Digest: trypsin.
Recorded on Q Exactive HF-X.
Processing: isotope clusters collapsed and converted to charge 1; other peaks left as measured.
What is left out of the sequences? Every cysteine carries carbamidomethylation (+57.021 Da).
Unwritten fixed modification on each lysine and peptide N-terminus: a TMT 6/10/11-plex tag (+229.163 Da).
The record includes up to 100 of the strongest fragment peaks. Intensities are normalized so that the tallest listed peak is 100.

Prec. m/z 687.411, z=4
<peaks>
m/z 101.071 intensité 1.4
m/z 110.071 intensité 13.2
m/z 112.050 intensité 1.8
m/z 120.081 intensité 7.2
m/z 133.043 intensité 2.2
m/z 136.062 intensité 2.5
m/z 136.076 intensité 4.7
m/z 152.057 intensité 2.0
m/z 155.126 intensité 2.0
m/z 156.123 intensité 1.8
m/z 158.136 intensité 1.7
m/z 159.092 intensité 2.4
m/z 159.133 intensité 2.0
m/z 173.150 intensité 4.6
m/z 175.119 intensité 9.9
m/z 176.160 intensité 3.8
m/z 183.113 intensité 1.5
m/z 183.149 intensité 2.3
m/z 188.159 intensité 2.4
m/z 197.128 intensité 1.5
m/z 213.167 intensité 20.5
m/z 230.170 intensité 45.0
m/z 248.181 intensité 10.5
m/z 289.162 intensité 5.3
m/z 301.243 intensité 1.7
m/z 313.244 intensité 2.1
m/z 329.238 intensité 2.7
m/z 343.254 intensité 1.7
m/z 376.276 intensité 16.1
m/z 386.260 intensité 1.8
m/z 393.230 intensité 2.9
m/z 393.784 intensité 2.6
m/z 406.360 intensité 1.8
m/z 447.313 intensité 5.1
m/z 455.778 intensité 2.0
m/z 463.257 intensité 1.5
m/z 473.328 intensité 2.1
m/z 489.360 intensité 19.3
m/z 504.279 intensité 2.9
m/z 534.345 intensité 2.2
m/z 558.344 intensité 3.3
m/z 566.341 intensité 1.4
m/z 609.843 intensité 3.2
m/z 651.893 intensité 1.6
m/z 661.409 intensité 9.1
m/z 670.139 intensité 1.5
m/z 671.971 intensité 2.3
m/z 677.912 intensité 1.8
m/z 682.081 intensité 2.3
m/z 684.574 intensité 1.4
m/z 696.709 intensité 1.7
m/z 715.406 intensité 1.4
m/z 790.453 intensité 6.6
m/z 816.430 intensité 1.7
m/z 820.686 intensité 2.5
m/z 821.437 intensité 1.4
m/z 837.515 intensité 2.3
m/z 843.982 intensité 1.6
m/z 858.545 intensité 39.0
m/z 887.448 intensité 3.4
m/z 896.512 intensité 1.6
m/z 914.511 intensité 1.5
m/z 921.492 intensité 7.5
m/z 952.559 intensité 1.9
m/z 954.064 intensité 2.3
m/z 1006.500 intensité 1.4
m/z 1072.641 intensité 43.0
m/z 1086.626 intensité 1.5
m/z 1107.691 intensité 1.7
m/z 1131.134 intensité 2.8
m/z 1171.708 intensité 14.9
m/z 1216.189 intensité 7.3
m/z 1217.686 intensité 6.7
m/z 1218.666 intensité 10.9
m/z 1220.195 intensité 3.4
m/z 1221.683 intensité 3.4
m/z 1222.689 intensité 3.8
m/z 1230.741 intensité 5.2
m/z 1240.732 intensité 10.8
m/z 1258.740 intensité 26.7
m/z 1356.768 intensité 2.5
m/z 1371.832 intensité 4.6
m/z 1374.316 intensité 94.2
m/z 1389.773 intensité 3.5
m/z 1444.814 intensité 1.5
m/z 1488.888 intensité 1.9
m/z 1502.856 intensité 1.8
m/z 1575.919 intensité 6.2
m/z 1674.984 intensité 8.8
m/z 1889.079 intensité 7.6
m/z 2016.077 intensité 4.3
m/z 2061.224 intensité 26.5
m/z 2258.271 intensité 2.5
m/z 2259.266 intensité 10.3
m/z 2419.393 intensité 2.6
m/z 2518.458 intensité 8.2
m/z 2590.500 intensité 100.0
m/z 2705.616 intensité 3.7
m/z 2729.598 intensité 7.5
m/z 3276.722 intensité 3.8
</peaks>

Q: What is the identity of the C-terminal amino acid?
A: Lysine, i.e. K.

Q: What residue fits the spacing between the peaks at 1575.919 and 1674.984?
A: The gap amounts to 99.065; the matching residue is valine (V) at residue mass 99.068.

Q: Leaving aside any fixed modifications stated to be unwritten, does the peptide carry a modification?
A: No.

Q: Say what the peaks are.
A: 376.276 (y1 +K), 489.360 (y2 +L), 661.409 (y4 +GD), 790.453 (y5 +E), 921.492 (y6 +M), 1488.888 (y9 +LPK), 1575.919 (y10 +S), 1674.984 (y11 +V), 1889.079 (y13 +VD), 329.238 (b1 +V), 858.545 (b4 +KGD), 1072.641 (b6 +VD), 1171.708 (b7 +V), 1258.740 (b8 +S), 1371.832 (b9 +L), 2258.271 (b15), 1240.732 (b8-18), 301.243 (a1), 1230.741 (a8), 715.406 (PKME internal), 887.448 (PKMEGD internal), 230.170 (whole tag)

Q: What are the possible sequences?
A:
* VKGDVDVSLPKMEGDLK (confidence 99%)

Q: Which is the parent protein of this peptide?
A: Neuroblast differentiation-associated protein AHNAK (AHNAK, Q09666), residues 3759 to 3775.